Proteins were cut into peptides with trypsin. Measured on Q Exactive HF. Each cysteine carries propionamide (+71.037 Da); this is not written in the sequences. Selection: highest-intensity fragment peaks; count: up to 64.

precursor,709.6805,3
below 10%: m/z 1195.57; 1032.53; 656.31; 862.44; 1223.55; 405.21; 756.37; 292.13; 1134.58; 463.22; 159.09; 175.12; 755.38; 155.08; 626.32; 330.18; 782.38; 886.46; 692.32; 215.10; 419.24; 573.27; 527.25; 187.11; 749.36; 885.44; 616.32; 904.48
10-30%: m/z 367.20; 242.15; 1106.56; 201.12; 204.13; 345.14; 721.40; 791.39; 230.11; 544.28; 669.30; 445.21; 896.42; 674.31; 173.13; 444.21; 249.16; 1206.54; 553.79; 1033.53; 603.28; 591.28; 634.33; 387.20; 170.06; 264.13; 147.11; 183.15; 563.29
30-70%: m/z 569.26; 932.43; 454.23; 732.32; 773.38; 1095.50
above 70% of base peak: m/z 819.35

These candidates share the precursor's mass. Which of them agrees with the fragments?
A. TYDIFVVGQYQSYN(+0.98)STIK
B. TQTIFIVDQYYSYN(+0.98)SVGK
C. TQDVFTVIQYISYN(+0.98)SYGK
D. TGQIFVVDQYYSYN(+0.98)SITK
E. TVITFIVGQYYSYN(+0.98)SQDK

It is C, TQDVFTVIQYISYN(+0.98)SYGK. Matched b and y ions by option: 1 for A, 3 for B, 18 for C, 1 for D and 2 for E.

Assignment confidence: 99%
Fragment assignments:
147.11  y1
173.13  internal TV-CO
187.11  y2-NH3
201.12  internal TV
204.13  y2
215.10  internal DV
230.11  b2
242.15  internal IQ
264.13  internal QY-CO
292.13  internal QY
345.14  b3
367.20  y3
405.21  internal IQY
444.21  b4
454.23  y4
463.22  internal DVFT
527.25  internal YISY
569.26  y5
573.27  b5-H2O
591.28  b5
603.28  y10-H2O^2
674.31  b6-H2O
692.32  b6
732.32  y6
773.38  b7-H2O
791.39  b7
819.35  y7
886.46  b8-H2O
904.48  b8
932.43  y8
1032.53  b9
1033.53  b9 M+1
1095.50  y9
1206.54  y10-NH3
1223.55  y10